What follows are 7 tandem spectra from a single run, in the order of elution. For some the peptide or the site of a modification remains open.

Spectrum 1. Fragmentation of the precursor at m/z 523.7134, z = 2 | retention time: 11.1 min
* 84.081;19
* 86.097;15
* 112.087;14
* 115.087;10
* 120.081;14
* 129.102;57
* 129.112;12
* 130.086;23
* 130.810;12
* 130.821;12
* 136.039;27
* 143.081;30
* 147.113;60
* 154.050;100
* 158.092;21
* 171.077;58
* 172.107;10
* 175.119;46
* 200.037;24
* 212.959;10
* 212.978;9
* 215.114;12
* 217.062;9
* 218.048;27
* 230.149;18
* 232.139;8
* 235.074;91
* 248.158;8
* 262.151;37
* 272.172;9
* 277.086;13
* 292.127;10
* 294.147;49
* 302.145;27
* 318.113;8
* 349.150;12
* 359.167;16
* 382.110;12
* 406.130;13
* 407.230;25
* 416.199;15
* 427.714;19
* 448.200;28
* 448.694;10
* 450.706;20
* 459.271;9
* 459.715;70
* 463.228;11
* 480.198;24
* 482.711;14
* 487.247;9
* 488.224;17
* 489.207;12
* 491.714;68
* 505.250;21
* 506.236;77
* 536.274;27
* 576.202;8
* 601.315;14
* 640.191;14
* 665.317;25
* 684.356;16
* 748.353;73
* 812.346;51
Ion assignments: 84.081 [Imm-K-NH3]; 86.097 [Imm-L/I]; 129.102 [y1-H2O]; 130.086 [y1-NH3]; 147.113 [y1]; 230.149 [y2-CH4SO]; 294.147 [y2]; 382.110 [b3]; 407.230 [y3]; 448.200 [y7-CH4SO²⁺]; 480.198 [y7²⁺]; 491.714 [precursor-CH4SO²⁺]; 536.274 [y4]; 601.315 [y5-CH4SO]; 640.191 [b5]; 665.317 [y5]
Peptide matches:
1. SMM(diox)EEIM(ox)K (confidence 80%)
2. SM(diox)MEEIM(ox)K (confidence 10%)
Positional isomers that this scan does not fully resolve.

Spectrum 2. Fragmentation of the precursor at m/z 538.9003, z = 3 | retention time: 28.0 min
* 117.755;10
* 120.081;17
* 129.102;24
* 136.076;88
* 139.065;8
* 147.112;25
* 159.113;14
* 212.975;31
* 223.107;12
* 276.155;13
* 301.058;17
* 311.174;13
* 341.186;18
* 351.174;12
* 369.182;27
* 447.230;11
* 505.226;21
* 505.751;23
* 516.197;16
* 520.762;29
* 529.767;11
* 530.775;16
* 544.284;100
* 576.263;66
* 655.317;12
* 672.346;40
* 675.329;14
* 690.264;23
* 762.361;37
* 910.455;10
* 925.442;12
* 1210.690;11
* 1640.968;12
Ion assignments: 120.081 [Imm-F]; 129.102 [y1-H2O]; 136.076 [Imm-Y]; 147.112 [y1]; 276.155 [y2]; 505.226 [y4]; 516.197 [b4]; 576.263 [y5]; 675.329 [y6]; 690.264 [b6]; 762.361 [y7]
Peptide matches:
1. HFGC(pam)SSYSVANN(deam)EK (confidence 65%)
2. HFGC(pam)SSYSVAN(deam)NEK (confidence 30%)
Positional isomers that this scan does not fully resolve.

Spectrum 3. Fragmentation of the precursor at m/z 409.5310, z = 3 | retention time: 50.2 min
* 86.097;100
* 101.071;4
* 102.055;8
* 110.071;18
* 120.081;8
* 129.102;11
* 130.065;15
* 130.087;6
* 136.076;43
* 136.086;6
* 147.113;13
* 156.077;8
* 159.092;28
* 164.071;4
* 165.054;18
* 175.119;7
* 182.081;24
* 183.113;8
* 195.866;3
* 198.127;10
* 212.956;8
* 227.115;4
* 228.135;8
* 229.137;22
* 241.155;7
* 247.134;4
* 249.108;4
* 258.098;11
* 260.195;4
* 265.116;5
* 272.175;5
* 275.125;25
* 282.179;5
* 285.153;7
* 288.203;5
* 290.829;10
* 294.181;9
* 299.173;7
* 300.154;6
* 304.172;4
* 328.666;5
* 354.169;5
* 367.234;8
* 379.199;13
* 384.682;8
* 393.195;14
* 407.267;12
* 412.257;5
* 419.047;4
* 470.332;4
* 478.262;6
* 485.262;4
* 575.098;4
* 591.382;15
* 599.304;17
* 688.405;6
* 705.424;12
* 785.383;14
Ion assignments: 86.097 [Imm-L/I]; 110.071 [Imm-H]; 136.076 [Imm-Y]; 159.092 [Imm-W]; 164.071 [y1-H2O]; 182.081 [y1]; 228.135 [int LN]; 265.116 [y2-CH4SO]; 275.125 [b2]; 300.154 [b5²⁺]; 354.169 [b3-H2O]; 384.682 [b6-NH3²⁺]; 393.195 [b6²⁺]; 485.262 [b4]; 599.304 [b5]; 785.383 [b6]
Peptide matches:
1. HHPLNWLM(ox)Y (confidence 98%)
Error: +0.8 ppm
Explained intensity: 49%
Cleavages seen: 5 of 8
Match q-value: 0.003

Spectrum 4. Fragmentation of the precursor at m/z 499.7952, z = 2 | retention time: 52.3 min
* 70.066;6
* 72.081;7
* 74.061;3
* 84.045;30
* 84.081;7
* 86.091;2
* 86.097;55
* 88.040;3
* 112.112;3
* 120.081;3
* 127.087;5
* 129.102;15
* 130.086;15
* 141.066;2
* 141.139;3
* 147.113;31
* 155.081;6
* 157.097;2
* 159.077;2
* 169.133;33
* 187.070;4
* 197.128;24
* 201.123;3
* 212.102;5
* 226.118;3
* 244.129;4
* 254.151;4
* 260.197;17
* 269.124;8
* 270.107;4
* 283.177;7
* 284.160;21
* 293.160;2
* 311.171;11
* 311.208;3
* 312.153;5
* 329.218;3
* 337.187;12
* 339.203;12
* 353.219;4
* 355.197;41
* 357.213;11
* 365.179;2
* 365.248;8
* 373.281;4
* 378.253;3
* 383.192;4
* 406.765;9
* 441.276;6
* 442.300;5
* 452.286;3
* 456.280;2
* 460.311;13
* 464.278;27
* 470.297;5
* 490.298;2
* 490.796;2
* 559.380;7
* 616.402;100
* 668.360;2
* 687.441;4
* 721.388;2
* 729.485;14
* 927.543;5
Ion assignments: 72.081 [Imm-V]; 84.081 [Imm-K-NH3]; 86.097 [Imm-L/I]; 88.040 [Imm-D]; 129.102 [y1-H2O]; 130.086 [y1-NH3]; 147.113 [y1]; 157.097 [int GV]; 159.077 [a2]; 169.133 [int T(-h2o)I-CO]; 187.070 [b2]; 197.128 [int T(-h2o)I]; 201.123 [int SL]; 226.118 [int GVS-H2O]; 244.129 [int GVS]; 254.151 [int T(-h2o)IG]; 260.197 [y2]; 270.107 [b3]; 312.153 [int DT(-h2o)I]; 353.219 [int T(-h2o)IGV]; 355.197 [a4]; 357.213 [int IGVS]; 365.179 [b4-H2O]; 365.248 [y7²⁺]; 373.281 [y3]; 383.192 [b4]; 406.765 [y8²⁺]; 442.300 [y4-H2O]; 460.311 [y4]; 464.278 [y9²⁺]; 490.796 [precursor-H2O²⁺]; 559.380 [y5]; 616.402 [y6]; 721.388 [b8-H2O]; 729.485 [y7]; 927.543 [y9]
Peptide matches:
1. ADT(-h2o)IGVSLIK (confidence 90%)
Error: -5.0 ppm
Explained intensity: 74%
Cleavages seen: 9 of 9
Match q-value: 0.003

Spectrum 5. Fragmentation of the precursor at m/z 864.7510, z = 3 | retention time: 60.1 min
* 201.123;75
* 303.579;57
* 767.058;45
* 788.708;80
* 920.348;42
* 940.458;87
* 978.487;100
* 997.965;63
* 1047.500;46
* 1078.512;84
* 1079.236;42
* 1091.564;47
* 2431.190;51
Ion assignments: 201.123 [a2]; 940.458 [y18²⁺]; 978.487 [y9]; 997.965 [y19²⁺]; 1047.500 [y20²⁺]; 1091.564 [y10]
Peptide matches:
1. EVPATVDGM(ox)LGGYGHISSIDINSSR via the M+1 peak (confidence 55%)

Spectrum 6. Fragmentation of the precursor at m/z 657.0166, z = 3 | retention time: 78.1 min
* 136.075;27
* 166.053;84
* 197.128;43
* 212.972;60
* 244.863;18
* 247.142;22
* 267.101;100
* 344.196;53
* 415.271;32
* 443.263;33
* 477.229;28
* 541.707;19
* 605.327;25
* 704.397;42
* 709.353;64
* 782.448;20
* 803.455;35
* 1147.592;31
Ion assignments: 136.075 [Imm-Y]; 166.053 [y1]; 197.128 [int PV]; 247.142 [int VF]; 267.101 [y2]; 344.196 [int PVF]; 443.263 [int PVFV]; 477.229 [int DVYV]; 605.327 [b5]; 704.397 [b6]; 709.353 [y6]; 803.455 [b7]; 1147.592 [b10]
Peptide matches:
1. VKDVYVVTDQIPVFVTM(ox) (confidence 90%)
Error: +0.1 ppm
Explained intensity: 80%
Cleavages seen: 7 of 16
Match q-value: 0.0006

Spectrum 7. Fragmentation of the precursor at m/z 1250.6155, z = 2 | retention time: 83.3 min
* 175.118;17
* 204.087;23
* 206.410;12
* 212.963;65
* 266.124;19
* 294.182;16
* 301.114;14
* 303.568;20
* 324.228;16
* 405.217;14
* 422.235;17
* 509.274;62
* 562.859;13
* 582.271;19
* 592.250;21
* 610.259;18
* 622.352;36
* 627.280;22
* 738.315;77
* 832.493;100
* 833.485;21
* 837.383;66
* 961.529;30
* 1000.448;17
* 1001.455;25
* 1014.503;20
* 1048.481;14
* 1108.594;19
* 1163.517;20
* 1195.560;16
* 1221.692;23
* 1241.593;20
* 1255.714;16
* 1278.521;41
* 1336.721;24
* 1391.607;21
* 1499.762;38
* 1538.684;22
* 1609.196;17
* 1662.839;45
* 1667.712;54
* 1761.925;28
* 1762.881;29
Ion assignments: 266.124 [int HQ]; 294.182 [y2]; 301.114 [b3]; 324.228 [int PLL]; 405.217 [y3-NH3]; 422.235 [y3]; 509.274 [y4]; 592.250 [b6-H2O]; 610.259 [b6]; 622.352 [y5]; 738.315 [b7]; 832.493 [y7]; 837.383 [b8]; 961.529 [y8]; 1000.448 [b9]; 1001.455 [b9 isotope]; 1108.594 [y9]; 1163.517 [b10]; 1221.692 [y10]; 1241.593 [precursor-NH3²⁺]; 1278.521 [b11]; 1336.721 [y11]; 1391.607 [b12]; 1499.762 [y12]; 1538.684 [b13]; 1662.839 [y13]; 1667.712 [b14]; 1761.925 [y14]
Peptide matches:
1. DNAATHQVYYDLFEPLLSQFK via the M+1 peak (confidence 99%)
Explained intensity: 74%
Cleavages seen: 14 of 20
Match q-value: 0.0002

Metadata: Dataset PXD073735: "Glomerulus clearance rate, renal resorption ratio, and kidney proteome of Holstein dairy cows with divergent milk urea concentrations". The material is from Bos taurus. The sample: strain: German Holstein; material: kidney cortex and medulla; medium: total mixed ration, 15% crude protein. Digestion enzyme: trypsin. The instrument in this experiment was Q Exactive HF.